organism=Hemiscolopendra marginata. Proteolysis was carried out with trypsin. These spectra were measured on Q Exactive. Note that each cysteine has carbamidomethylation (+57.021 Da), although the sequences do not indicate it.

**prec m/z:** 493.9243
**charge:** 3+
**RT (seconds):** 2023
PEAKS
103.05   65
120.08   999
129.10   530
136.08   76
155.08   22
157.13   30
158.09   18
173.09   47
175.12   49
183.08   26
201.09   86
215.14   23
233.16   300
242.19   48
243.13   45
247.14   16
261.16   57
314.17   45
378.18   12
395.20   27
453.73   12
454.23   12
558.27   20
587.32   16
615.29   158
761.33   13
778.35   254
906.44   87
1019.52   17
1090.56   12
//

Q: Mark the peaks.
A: y1 (175.12), y3 (395.20), y4 (558.27), y5 (615.29), y6 (778.35), y7 (906.44), y7^2 (453.73), y8 (1019.52), y9 (1090.56), b2 (261.16), y1-NH3 (158.09), y3-NH3 (378.18), y6-NH3 (761.33), a2 (233.16), internal EA-CO (173.09), internal EA-H2O (183.08), internal EA (201.09), internal LE-CO (215.14), internal LK (242.19), internal LE (243.13), internal LEA (314.17), Imm-F (120.08), Imm-Y (136.08), y7^2 iso1 (454.23)

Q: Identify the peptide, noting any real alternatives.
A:
1. FLEALKYGYGYR (very strong)

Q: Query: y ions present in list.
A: y1, y3, y4, y5, y6, y7, y8 and y9.

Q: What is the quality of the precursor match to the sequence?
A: The theoretical value, m/z 493.9259, yields a relative error of -3.2 ppm.